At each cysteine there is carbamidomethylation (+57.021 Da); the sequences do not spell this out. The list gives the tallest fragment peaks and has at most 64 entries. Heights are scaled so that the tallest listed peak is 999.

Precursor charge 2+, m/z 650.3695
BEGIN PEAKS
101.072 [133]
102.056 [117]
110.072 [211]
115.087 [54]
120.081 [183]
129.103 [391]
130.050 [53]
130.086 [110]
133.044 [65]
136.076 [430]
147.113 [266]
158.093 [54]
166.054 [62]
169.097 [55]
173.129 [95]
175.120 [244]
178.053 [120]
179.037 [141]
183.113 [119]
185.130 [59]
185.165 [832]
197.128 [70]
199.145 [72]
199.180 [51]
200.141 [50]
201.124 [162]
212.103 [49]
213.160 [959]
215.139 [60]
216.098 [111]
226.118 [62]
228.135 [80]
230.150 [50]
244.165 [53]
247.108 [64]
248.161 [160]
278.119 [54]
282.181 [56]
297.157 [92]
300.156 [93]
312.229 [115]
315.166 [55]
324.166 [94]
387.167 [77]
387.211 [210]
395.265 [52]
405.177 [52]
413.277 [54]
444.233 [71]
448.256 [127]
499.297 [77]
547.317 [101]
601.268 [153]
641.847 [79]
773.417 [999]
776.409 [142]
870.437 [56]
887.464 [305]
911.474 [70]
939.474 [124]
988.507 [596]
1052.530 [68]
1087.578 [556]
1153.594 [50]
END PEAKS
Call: IVVTNPEVSSVR
Probability: 99%
Could also be: none in contention
Mods: none
Molecular formula: C56H98N16O19
Error: +3.9 ppm
Matched intensity: 60%
Backbone bonds with an ion: 7 of 11
Observed mass: 1298.724 Da
Stretches of unproven order: I1-V2, P6-E7, S9-V11
Explained peaks:
- y1, 175.120
- y4, 448.256
- y5, 547.317
- y7, 773.417
- y7^2+, 387.211
- y8, 887.464
- y8^2+, 444.233
- y9, 988.507
- y10, 1087.578
- b2, 213.160
- b3, 312.229
- b4, 413.277
- y1-NH3, 158.093
- y8-NH3, 870.437
- b4-H2O, 395.265
- a2, 185.165
- int VT-CO, 173.129
- int VT-H2O, 183.113
- int VV, 199.145
- int VT, 201.124
- int NP, 212.103
- int TN, 216.098
- int VTN-H2O, 297.157
- int VTN, 315.166
- imm. E, 102.056

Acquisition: Protease used: trypsin. Tandem mass spectra were obtained on Q Exactive by means of HCD fragmentation.